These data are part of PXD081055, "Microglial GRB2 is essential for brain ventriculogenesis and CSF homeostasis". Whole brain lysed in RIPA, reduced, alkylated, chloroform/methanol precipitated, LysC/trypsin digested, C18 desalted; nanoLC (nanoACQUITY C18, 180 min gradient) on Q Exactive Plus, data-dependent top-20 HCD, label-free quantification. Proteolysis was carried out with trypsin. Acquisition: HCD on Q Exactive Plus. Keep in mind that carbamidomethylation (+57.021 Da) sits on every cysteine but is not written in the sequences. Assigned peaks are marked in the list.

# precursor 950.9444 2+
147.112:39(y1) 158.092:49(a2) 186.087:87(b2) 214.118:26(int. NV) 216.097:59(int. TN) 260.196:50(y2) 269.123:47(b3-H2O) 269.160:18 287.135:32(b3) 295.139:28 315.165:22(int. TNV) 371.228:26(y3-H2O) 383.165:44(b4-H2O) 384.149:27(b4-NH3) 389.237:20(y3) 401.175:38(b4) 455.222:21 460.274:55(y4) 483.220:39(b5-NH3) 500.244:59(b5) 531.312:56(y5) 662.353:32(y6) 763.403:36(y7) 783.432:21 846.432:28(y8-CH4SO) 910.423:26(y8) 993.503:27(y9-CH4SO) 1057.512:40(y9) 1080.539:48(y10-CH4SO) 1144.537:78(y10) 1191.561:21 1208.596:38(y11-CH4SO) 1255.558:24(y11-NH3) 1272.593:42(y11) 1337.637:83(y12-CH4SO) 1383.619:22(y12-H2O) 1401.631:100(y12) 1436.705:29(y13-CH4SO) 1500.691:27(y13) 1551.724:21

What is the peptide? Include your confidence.
NATNVEQSFM(ox)TMAAEIK
Confidence: high, 99%
Next best: none close

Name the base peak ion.
m/z 1401.631 is labelled y12, which refers to the last 12 residues (EQSFMTMAAEIK), charge 1+.

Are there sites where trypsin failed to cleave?
None were missed.

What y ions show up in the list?
y1, y2, y3, y4, y5, y6, y7, y8, y9, y10, y11, y12 and y13.